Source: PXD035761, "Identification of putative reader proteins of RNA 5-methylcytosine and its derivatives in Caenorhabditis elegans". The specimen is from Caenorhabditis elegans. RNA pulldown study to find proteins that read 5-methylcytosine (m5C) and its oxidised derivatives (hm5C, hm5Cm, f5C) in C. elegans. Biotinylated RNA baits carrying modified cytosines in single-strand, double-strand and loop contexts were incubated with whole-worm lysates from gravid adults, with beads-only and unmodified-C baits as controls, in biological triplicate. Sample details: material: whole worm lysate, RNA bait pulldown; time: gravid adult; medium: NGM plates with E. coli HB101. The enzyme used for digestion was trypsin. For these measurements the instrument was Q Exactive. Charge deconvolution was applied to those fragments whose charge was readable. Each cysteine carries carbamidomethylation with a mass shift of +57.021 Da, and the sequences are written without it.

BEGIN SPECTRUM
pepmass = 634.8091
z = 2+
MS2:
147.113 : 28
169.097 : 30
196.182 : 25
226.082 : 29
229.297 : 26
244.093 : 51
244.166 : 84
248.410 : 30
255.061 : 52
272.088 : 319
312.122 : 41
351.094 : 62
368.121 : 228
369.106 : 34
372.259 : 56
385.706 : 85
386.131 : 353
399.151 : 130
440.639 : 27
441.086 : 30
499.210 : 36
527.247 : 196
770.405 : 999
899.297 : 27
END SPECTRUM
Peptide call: [Formyl]-NENLPADDKPK (0.65)
Observed mass: 1267.604 Da
Marked peaks: y1 (147.113); y2 (244.166); y3 (372.259); y7 (770.405); y7^2 (385.706); b2 (272.088); b3 (386.131); b4 (499.210); b2-NH3 (255.061); b3-H2O (368.121); b3-NH3 (369.106); a2 (244.093); PA internal (169.097); PADD internal (399.151); PADDK internal (527.247)